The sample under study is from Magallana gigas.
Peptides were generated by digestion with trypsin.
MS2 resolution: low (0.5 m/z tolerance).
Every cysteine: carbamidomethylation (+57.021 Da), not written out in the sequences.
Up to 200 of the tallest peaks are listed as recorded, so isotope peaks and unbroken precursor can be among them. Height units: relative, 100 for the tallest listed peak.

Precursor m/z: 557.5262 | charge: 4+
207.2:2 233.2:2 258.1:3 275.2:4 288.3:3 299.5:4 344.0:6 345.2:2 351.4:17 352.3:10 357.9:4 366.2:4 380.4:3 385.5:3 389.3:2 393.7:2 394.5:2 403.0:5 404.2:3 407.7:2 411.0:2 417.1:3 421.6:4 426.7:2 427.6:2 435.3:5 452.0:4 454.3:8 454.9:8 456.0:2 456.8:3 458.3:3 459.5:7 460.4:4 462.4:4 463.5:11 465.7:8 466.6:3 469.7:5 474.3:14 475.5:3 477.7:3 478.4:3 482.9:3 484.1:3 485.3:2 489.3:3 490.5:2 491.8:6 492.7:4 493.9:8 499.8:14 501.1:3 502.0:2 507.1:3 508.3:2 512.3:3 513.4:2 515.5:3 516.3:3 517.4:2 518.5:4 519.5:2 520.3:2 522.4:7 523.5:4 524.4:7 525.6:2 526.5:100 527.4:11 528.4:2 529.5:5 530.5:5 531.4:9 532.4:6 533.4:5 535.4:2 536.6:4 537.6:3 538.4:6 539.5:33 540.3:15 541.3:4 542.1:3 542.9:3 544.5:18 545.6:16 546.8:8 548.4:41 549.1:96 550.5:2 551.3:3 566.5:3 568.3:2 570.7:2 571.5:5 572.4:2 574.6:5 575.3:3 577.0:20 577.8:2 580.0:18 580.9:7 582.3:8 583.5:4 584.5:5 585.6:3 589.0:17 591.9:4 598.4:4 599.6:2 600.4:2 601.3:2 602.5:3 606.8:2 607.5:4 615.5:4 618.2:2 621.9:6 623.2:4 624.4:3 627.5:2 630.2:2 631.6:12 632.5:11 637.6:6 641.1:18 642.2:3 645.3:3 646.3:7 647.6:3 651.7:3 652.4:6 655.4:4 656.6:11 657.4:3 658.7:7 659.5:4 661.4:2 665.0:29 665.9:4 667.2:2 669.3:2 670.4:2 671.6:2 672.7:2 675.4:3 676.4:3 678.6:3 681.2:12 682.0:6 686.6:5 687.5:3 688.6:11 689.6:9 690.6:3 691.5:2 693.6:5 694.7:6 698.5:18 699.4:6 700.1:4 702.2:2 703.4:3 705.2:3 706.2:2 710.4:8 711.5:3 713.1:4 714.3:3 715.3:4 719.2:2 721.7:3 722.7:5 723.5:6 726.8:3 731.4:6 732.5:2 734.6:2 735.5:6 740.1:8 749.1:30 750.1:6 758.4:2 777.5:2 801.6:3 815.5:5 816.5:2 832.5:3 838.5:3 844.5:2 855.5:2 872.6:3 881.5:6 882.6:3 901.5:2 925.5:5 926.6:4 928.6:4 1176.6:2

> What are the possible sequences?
{"WMHYITDQTPVEKPPEQK": 0.99}

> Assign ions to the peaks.
275.2 -> y2; 526.5 -> y9^2+; 351.4 -> y9^3+; 577.0 -> y10^2+; 641.1 -> y11^2+; 698.5 -> y12^2+; 749.1 -> y13^2+; 499.8 -> y13^3+; 681.2 -> y17^3+; 618.2 -> b4; 474.3 -> b7^2+; 589.0 -> b9^2+; 580.0 -> b9-H2O^2+

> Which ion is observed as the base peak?
m/z 526.5 is labelled y9^2+, which refers to the last 9 residues (PVEKPPEQK), charge 2+.

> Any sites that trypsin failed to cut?
None were missed.

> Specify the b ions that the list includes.
b4, b7 and b9.